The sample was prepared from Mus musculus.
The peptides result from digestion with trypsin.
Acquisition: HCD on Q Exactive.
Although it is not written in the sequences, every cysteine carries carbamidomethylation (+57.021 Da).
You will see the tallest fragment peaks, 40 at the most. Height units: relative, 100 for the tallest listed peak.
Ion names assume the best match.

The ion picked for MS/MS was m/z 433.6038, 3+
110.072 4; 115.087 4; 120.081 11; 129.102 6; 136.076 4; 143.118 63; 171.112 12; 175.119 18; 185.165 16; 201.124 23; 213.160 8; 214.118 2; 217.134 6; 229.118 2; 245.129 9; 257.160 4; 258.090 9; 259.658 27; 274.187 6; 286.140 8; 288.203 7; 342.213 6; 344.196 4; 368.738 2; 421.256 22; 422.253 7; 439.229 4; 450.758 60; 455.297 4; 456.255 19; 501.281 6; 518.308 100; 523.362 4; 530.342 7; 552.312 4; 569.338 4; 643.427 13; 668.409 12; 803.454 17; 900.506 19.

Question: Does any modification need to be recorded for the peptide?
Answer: Yes - a diglycine remnant of ubiquitin on K3.

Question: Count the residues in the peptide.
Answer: Peptide length = 10 residues.

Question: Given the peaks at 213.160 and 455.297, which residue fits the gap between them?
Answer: Observed 242.137, residue mass 242.138, matched to lysine (K) with a diglycine remnant of ubiquitin.

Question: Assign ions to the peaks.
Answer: 518.308 = y4, 259.658 = y4++, 421.256 = y3, 456.255 = internal-K[GG]VN, 175.119 = y1, 185.165 = a2, 668.409 = b5, 120.081 = imm. F, 245.129 = internal-PF, 213.160 = b2, 501.281 = y4-NH3, 217.134 = internal-PF-CO, 342.213 = internal-VK[GG], 274.187 = y2, 569.338 = internal-K[GG]VNI, 344.196 = internal-PFV, 455.297 = b3, 257.160 = y2-NH3, 214.118 = internal-VN

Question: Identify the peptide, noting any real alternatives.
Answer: LVK[GG]VNIPFVR
Est. probability: 0.99
Not ruled out: none in contention

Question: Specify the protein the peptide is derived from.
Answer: NFX1-type zinc finger-containing protein 1 (Znfx1, Q8R151), residues 1052 to 1061.

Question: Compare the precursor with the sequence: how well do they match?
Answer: Calculation gives m/z 433.6030, hence an error of +1.9 ppm.

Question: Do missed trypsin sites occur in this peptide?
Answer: No.

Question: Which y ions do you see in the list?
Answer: y1, y2, y3 and y4.